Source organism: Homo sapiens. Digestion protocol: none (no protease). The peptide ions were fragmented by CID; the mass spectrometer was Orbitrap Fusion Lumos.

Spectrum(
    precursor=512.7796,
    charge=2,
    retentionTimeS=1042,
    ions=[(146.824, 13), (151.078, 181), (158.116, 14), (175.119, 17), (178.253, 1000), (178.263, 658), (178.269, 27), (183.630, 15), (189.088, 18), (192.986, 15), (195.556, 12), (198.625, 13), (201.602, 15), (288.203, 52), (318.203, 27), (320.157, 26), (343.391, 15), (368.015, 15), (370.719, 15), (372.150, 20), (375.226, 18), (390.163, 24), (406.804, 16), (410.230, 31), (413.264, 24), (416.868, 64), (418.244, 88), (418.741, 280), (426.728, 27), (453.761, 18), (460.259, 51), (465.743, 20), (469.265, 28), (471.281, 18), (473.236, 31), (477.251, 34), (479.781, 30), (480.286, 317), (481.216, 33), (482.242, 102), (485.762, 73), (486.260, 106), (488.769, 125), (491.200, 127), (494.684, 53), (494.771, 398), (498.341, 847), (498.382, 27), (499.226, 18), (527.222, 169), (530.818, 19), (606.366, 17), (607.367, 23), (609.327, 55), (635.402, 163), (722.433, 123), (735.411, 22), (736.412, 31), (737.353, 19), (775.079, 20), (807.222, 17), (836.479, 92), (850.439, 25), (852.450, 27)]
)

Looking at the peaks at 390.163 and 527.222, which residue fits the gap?
Observed difference: 137.059. Matching residue: histidine (H). Residue mass: 137.059.

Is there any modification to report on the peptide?
No, nothing to report.

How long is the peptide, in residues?
Peptide length = 9 residues.

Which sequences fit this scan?
1. STNSHPILR | confident

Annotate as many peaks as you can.
y4: 498.341
y7^2: 418.741
b5: 527.222
y5: 635.402
y6: 722.433
y7: 836.479
y2: 288.203
y8-H2O^2: 460.259
y7-NH3^2: 410.230
y8^2: 469.265
y5^2: 318.203
b8: 850.439
b4: 390.163
b4-H2O: 372.150
b7: 737.353
b2: 189.088
a5: 499.226
y1: 175.119

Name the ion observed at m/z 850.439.
The peak at m/z 850.439 is b8: the first 8 residues (STNSHPIL), charge 1+.

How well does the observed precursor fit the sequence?
By calculation the m/z is 512.7803, which means an error of -1.5 ppm.

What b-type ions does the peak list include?
b2, b4, b5, b7 and b8.